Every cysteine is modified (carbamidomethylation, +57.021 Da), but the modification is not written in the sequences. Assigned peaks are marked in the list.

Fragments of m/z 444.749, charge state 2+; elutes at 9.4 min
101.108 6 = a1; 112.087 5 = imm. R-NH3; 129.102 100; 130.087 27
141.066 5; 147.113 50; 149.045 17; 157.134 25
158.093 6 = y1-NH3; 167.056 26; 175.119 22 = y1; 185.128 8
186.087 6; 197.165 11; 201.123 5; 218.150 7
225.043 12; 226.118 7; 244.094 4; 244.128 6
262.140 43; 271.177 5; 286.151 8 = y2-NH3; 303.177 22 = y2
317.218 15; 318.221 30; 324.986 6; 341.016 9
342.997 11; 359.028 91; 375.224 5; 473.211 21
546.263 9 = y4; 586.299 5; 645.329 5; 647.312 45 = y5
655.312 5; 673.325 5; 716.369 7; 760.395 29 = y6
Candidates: {"KLTNEQR": 0.99}
Molecular formula: C36H65N13O13
Intensity explained: 21%
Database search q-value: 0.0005
Species: Drosophila melanogaster
Order not shown by the fragments: N4-E5

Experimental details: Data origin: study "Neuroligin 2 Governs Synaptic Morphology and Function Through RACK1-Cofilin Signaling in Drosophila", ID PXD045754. Material from Drosophila melanogaster was analysed. Proteins were subjected to digestion with trypsin. Instrument: Q Exactive; fragmentation: HCD.